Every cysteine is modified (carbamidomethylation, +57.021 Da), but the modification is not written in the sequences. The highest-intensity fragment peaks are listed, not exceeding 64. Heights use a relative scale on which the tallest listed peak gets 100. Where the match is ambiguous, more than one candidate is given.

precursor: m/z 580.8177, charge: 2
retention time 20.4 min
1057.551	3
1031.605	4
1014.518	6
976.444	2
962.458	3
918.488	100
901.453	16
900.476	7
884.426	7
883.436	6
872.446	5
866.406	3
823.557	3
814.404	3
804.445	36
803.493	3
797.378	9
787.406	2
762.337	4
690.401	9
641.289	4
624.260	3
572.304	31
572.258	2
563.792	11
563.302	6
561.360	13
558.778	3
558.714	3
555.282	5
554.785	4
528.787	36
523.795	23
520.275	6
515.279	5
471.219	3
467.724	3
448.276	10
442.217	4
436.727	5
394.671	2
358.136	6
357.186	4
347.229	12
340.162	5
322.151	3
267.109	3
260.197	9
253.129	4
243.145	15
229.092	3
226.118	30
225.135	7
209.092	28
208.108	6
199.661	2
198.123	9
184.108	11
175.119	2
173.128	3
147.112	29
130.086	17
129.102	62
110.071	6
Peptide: NKNNELTSIK (99%)
Modifications: none; Monoisotopic mass: 1159.6197 Da; Intensity explained: 66%; Bonds covered: 9 of 9; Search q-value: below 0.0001; Taxon: Flavobacterium johnsoniae; Precursor neutral mass: 1159.621 Da; Order not fixed by the main ion series: none
Peak labels: [(129.102, "y1-18"), (130.086, "y1-17"), (147.112, "y1"), (225.135, "b2-18"), (226.118, "b2-17"), (229.092, "int NN"), (243.145, "b2"), (260.197, "y2"), (340.162, "b3-17"), (347.229, "y3"), (357.186, "b3"), (358.136, "int NNE"), (442.217, "b8-18^2"), (448.276, "y4"), (471.219, "int NNEL"), (515.279, "y9-17^2"), (523.795, "y9^2"), (561.360, "y5"), (572.304, "prec-17^2"), (690.401, "y6"), (797.378, "b7-17"), (804.445, "y7"), (814.404, "b7"), (900.476, "y8-18"), (918.488, "y8"), (1014.518, "b9")]

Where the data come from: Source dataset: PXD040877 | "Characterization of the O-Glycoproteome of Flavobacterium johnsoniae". Species of origin: Flavobacterium johnsoniae UW101. Recorded for this sample: strain: UW101; extract: SDS-PAGE gel bands, trypsin digest. Proteins were proteolysed with trypsin. Acquired on Orbitrap Fusion Lumos.